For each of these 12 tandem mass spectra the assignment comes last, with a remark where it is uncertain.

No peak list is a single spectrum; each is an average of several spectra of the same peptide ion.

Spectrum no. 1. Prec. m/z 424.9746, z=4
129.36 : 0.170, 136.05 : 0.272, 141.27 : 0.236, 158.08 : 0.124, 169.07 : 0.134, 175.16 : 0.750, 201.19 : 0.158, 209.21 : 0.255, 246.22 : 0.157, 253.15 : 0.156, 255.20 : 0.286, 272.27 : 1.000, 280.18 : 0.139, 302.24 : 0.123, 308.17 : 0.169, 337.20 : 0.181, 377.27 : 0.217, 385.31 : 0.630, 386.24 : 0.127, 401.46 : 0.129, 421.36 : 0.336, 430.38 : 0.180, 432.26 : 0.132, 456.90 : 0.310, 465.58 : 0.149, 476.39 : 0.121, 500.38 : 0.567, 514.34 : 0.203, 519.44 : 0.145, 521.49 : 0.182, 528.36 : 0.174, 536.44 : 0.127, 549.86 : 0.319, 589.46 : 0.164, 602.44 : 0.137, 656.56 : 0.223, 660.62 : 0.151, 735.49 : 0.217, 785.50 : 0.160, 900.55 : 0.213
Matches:
- APAHAVLHDEGVDLPR | 0.99
Monoisotopic mass: 1695.8693 Da
Assignments:
- y2, 272.27
- y1, 175.16
- y3, 385.31
- y4, 500.38
- b11(2+), 549.86
- b9(2+), 456.90
- y2-NH3, 255.20
- a2, 141.27
- y6, 656.56
- b4, 377.27
- y8, 900.55
- b10(2+), 521.49
- b5-H2O, 430.38
- y7, 785.50
- y9(2+), 519.44
- b2, 169.07
- y3+i, 386.24

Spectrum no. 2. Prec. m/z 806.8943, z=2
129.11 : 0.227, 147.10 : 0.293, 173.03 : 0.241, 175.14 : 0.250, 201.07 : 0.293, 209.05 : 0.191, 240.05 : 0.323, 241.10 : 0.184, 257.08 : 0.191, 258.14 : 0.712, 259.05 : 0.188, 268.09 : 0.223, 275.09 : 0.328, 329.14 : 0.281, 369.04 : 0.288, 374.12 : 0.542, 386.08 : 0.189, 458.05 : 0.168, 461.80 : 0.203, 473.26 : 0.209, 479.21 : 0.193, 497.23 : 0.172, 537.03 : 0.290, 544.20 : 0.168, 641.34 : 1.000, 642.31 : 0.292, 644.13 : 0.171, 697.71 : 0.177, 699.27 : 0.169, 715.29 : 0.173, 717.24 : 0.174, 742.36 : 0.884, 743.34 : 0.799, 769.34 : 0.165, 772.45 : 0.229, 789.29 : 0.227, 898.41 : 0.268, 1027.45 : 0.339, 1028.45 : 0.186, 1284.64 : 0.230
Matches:
- AEQEQEEQPAVVQK | 0.99
Monoisotopic mass: 1611.7740 Da
Assignments:
- y6, 641.34
- y2-NH3, 258.14
- y3, 374.12
- y9, 1027.45
- y2, 275.09
- y1, 147.10
- b2, 201.07
- y6+i, 642.31
- b3, 329.14
- y8, 898.41
- a2, 173.03
- y11, 1284.64
- y1-H2O, 129.11
- y4, 473.26
- y2-H2O, 257.08
- y9+i, 1028.45
- b6, 715.29
- b4, 458.05
- y5, 544.20
- y7, 769.34

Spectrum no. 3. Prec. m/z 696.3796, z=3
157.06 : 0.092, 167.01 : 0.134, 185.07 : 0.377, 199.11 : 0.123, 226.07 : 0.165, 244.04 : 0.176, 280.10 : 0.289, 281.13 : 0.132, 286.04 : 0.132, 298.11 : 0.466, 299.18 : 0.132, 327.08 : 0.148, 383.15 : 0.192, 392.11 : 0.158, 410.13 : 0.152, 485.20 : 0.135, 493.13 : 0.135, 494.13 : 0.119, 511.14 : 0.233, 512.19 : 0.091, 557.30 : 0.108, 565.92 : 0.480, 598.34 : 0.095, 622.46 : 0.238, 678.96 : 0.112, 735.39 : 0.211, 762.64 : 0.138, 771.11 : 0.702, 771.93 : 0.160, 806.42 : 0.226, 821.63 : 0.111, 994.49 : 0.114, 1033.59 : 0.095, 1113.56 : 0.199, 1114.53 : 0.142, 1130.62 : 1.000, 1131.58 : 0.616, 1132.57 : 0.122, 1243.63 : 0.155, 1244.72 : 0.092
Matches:
- ENTTTPSILPNIAHLVRPN | 0.99
Monoisotopic mass: 2086.1171 Da
Assignments:
- y10, 1130.62
- y14(2+), 771.11
- y10+i, 1131.58
- y10(2+), 565.92
- y11(2+), 622.46
- y7, 806.42
- y6, 735.39
- y10-NH3, 1113.56
- b2, 244.04
- b2-H2O, 226.07
- y11, 1243.63
- b3-H2O, 327.08
- y10-NH3+i, 1114.53
- y4, 485.20
- y12(2+), 678.96
- y15(2+), 821.63
- y9, 1033.59
- y5, 598.34
- y11+i, 1244.72

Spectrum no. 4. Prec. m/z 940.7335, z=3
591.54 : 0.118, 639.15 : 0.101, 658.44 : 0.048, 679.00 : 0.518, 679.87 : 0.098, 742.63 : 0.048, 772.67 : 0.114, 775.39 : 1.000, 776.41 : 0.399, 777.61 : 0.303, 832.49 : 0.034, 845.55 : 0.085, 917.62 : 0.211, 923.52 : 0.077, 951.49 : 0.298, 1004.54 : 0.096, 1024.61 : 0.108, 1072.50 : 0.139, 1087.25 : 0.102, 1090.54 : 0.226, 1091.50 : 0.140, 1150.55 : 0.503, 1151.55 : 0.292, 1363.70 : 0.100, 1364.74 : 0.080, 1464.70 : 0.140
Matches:
- DESTRADPMSHETNVAQTSDGADEEK | 0.90
Monoisotopic mass: 2819.1788 Da
Assignments:
- b7, 775.39
- b12(2+), 679.00
- y11, 1150.55
- b7+i, 776.41
- y9, 951.49
- y11+i, 1151.55
- b10, 1090.54
- y14, 1464.70
- b10+i, 1091.50
- y5, 591.54
- b20(2+), 1087.25
- y13, 1363.70
- y13+i, 1364.74
- y8-H2O, 832.49

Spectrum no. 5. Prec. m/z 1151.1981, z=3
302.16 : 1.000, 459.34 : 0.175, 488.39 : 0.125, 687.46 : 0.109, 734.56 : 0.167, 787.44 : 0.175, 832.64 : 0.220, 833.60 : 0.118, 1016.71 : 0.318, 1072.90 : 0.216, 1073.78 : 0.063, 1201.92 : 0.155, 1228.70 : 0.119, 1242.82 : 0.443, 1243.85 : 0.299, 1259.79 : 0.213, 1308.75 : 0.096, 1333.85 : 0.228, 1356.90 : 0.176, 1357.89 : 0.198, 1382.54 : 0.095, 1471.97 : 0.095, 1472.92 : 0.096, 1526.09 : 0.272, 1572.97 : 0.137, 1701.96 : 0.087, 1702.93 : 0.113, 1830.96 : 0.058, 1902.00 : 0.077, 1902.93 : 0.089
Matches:
- DGEVGDDVFDEELEAEETDN[Deamidated]PELAVKPVYVK | 0.90
Monoisotopic mass: 3450.5726 Da
Assignments:
- b3, 302.16
- y11, 1242.82
- y9, 1016.71
- y11+i, 1243.85
- y27(2+), 1526.09
- y7, 832.64
- y19(2+), 1072.90
- y22(2+), 1259.79
- y12, 1357.89
- b8, 787.44
- y21(2+), 1201.92
- y7+i, 833.60
- y15, 1702.93
- y13, 1472.92
- y24(2+), 1382.54

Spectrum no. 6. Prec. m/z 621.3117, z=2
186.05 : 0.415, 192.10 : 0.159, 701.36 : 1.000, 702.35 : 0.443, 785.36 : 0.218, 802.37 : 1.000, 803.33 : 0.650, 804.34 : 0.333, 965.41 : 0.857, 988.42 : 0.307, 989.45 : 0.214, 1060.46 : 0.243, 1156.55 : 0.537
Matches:
- EFYTNALNAAK | 0.90
Monoisotopic mass: 1240.6088 Da
Assignments:
- y7, 701.36
- y8, 802.37
- y9, 965.41
- y8+i, 803.33
- y7+i, 702.35
- y8-NH3, 785.36

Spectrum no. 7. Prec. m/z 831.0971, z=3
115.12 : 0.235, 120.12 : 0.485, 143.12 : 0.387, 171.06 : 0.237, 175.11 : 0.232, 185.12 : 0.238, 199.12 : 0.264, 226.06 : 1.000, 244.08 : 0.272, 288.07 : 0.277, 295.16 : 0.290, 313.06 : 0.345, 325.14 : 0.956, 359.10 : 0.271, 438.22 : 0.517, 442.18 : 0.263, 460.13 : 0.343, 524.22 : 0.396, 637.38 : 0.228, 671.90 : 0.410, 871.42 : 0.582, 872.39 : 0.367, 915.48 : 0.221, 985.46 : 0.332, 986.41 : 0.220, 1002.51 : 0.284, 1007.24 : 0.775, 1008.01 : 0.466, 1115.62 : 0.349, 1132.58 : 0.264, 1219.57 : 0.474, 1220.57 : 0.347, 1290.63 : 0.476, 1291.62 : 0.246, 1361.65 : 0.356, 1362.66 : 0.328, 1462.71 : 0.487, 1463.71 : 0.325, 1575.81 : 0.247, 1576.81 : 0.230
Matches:
- AATSFPQ[Deamidated]VILTAASFNPHLWYR | 0.95
Monoisotopic mass: 2490.2696 Da
Assignments:
- b3-H2O, 226.06
- y17(2+), 1007.24
- y6, 871.42
- y12, 1462.71
- immonium F, 120.12
- y10, 1290.63
- y9, 1219.57
- y3, 524.22
- b2, 143.12
- y6+i, 872.39
- y11, 1361.65
- y9+i, 1220.57
- b4-H2O, 313.06
- b5-H2O, 460.13
- y7, 985.46
- y11+i, 1362.66
- y12+i, 1463.71
- b6(2+), 288.07
- b3, 244.08
- y8, 1132.58
- y13, 1575.81
- y10+i, 1291.62
- a2, 115.12
- y1, 175.11
- y13+i, 1576.81
- y4, 637.38
- y7+i, 986.41

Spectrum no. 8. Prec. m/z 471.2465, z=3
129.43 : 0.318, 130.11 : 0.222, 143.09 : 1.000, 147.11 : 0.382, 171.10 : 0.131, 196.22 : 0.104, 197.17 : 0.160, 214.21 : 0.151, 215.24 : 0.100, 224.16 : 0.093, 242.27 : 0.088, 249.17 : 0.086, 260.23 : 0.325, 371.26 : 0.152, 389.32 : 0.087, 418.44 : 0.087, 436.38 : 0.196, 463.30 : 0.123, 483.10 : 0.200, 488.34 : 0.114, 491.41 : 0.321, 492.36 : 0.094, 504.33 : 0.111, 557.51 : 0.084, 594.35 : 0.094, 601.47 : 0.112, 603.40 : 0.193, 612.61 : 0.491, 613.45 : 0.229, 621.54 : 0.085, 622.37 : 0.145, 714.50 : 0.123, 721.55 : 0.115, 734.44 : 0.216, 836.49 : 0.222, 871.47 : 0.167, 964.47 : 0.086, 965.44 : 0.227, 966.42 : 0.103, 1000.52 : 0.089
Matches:
- AVQLEHMVDELK | 0.99
Monoisotopic mass: 1410.7177 Da
Assignments:
- a2, 143.09
- y1, 147.11
- y2, 260.23
- y1-NH3, 130.11
- y6, 734.44
- y7(2+), 436.38
- y5, 603.40
- y7, 871.47
- y3-H2O, 371.26
- b2, 171.10
- y4, 504.33
- y8, 1000.52
- y2-H2O, 242.27
- y3, 389.32
- y10(2+), 621.54
- y9(2+), 557.51

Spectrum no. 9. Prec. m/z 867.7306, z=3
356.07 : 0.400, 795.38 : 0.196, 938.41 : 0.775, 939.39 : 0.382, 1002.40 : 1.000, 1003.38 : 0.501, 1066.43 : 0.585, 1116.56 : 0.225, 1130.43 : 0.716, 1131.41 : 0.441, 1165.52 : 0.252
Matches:
- AGDSTPEELATATQVQGDYM[Oxidation]PFTR | 0.60
Assignments:
- y8, 1002.40
- y9, 1130.43
- y8+i, 1003.38
- y9+i, 1131.41

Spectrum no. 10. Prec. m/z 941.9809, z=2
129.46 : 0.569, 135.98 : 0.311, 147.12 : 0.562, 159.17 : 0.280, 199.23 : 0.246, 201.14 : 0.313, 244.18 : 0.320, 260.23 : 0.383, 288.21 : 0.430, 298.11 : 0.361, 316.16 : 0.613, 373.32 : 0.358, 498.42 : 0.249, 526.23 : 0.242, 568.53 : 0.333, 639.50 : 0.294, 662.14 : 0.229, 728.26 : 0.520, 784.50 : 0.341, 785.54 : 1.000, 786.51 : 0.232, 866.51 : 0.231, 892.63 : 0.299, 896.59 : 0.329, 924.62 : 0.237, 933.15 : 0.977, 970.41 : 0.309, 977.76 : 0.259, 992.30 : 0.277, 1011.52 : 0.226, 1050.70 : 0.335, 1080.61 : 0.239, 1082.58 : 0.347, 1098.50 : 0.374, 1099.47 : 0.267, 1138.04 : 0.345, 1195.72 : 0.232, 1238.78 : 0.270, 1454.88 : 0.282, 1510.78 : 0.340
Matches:
- EWLSETSHQPTVDIIK | 0.99
Monoisotopic mass: 1881.9472 Da
Assignments:
- y7, 785.54
- precursor-H2O(2+), 933.15
- b2, 316.16
- y1, 147.12
- y13(2+) or b6-H2O, 728.26
- a2, 288.21
- y2, 260.23
- b9, 1098.50
- b2-H2O, 298.11
- y3, 373.32
- y14(2+), 784.50
- b13, 1510.78
- y9, 1050.70
- y8-NH3, 896.59
- b8, 970.41
- y13, 1454.88
- immonium W, 159.17
- y11, 1238.78
- b9+i, 1099.47
- b4-H2O, 498.42
- y9(2+), 526.23
- b9-H2O, 1080.61
- y7+i, 786.51
- b10, 1195.72

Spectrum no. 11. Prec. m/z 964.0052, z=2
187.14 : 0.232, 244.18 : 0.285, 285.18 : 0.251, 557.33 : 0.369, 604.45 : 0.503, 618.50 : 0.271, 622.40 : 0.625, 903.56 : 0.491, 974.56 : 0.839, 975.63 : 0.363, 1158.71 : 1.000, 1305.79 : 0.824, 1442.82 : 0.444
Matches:
- AALTQHFALANNAADISAK | 0.90
Monoisotopic mass: 1925.9959 Da
Assignments:
- y12, 1158.71
- y10, 974.56
- y13, 1305.79
- b6, 622.40
- y6, 604.45
- y9, 903.56
- y14, 1442.82
- y10+i, 975.63

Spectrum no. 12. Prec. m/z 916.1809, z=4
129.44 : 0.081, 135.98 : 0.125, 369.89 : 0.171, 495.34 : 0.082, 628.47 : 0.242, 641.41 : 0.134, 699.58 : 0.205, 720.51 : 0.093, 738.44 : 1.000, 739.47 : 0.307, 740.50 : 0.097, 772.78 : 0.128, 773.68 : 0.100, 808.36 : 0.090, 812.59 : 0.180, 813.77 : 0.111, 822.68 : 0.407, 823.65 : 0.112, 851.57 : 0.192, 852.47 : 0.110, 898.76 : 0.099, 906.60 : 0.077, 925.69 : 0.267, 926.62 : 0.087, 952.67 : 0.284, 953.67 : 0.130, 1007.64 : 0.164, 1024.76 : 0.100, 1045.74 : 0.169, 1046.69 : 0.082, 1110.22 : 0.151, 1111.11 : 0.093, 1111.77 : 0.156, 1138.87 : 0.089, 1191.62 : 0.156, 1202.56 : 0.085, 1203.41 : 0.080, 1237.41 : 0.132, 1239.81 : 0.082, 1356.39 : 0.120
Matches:
- APGETC[Carbamidomethyl]HVVIDHGGNVPYWEGQ[Deamidated]SYGVIPPGENPK | 0.55
- APGETC[Carbamidomethyl]HVVIDHGGN[Deamidated]VPYWEGQSYGVIPPGENPK | 0.35
The site of the modification is ambiguous.
Assignments for the first candidate:
- y7, 738.44
- b16(2+), 822.68
- y7+i, 739.47
- b18(2+) or y17-H2O(2+), 952.67
- y8, 851.57
- y7(2+), 369.89
- b19(2+), 1045.74
- y10, 1007.64
- b20(2+), 1110.22
- y6, 641.41
- b15(2+), 772.78
- y25(2+), 1356.39
- y7-H2O, 720.51
- b21(2+), 1138.87

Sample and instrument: Derived from Zea mays. Fragment ions were generated by HCD. MS2 resolution: low (0.5 m/z tolerance).